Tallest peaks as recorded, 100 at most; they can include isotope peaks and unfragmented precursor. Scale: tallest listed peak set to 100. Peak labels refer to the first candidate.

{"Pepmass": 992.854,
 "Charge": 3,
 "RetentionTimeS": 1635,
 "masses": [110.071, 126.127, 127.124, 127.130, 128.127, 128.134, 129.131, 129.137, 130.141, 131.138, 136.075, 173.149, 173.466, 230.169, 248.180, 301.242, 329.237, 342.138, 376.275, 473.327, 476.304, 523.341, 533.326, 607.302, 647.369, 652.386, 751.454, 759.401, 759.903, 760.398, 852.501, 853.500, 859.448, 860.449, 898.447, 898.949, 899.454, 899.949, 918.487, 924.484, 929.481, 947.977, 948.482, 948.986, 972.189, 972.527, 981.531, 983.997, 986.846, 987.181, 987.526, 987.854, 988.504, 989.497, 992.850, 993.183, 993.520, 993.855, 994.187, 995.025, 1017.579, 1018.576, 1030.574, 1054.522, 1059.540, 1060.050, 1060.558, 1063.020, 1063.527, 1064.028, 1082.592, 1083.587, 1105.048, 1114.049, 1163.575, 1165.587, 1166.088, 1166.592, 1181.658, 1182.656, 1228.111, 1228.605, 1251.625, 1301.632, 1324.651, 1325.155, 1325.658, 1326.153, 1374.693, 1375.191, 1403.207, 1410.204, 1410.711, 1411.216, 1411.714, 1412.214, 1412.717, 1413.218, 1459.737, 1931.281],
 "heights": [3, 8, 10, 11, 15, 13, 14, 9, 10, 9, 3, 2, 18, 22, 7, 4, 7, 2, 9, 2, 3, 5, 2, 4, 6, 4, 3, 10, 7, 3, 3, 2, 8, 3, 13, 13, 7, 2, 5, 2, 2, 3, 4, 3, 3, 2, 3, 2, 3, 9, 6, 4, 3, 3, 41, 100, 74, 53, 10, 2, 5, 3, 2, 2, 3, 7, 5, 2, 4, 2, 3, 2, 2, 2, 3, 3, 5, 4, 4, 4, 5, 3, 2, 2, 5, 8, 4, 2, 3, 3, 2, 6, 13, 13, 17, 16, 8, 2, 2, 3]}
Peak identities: y1 +K(+229.16) at 376.275, y2 +F at 523.341, y3 +E at 652.386, y4 +V at 751.454, y5 +T at 852.501, y6 +E at 981.531, y7 +T at 1082.592, y8 +V at 1181.658, y10 +YD at 1459.737, y13 2+ +K(+229.16)GD at 995.025, y14 2+ +E at 1059.540, y16 2+ +PD at 1165.587, y19 2+ +FGN at 1324.651, b1 +(+229.16)-V at 329.237, b2 +F at 476.304, b3 +G at 533.326, b4 +N at 647.369, b6 +PD at 859.448, b7 +E at 988.504, b10 2+ +K(+229.16)GD at 759.401, b12 2+ +YD at 898.447, b13 2+ +V at 947.977, b15 2+ +TE at 1063.020, b15-NH3 2+ at 1054.522, b16-NH3 2+ at 1105.048, a1 at 301.242, p-H2O 3+ at 986.846, p-NH3 3+ at 987.181, p 3+ at 992.850, imm. Y at 136.075, tag ion at 230.169, tag reporter at 126.127, tag reporter at 127.124, tag reporter at 127.130, tag reporter at 128.127, tag reporter at 128.134, tag reporter at 129.131, tag reporter at 129.137, tag reporter at 130.141, tag reporter at 131.138, b10 2+ iso1 at 759.903, b10 2+ iso2 at 760.398, y5 iso1 at 853.500, b6 iso1 at 860.449, b12 2+ iso1 at 898.949, b12 2+ iso2 at 899.454, b12 2+ iso3 at 899.949, b13 2+ iso1 at 948.482, b13 2+ iso2 at 948.986, p 3+ iso1 at 993.183, p 3+ iso2 at 993.520, p 3+ iso3 at 993.855, y14 2+ iso1 at 1060.050, y14 2+ iso2 at 1060.558, b15 2+ iso1 at 1063.527, b15 2+ iso2 at 1064.028, y7 iso1 at 1083.587, y16 2+ iso1 at 1166.088, y16 2+ iso2 at 1166.592, y8 iso1 at 1182.656, y19 2+ iso1 at 1325.155, y19 2+ iso2 at 1325.658, y19 2+ iso3 at 1326.153
Proposed peptide: (+229.16)-VFGNPDEK(+229.16)GDYDVTETVEFK(+229.16) [near certain]
Molecular formula: C126[13C]12H209N26[15N]3O43 | Matched intensity: 76% | Organism: Chaetomium thermophilum | Neutral mass: 2975.540 Da | Order taken from the database: P5-D6, K8-D10, Y11-D12

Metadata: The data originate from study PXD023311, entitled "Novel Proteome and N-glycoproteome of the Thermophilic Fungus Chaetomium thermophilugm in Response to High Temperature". The sample material stems from Thermochaetoides thermophila. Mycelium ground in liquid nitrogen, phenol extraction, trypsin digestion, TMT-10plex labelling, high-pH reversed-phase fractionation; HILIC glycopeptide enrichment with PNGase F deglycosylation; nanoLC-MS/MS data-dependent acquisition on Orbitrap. Conditions of this sample: strain: CGMCC 3.17990; material: mycelium; medium: CCM medium; time: 3 days growth; temperature: 30, 50 and 55 °C mixed in one TMT set; fraction: 10. Digested with trypsin. Instrument used: Q Exactive Plus. Fragmentation used: HCD.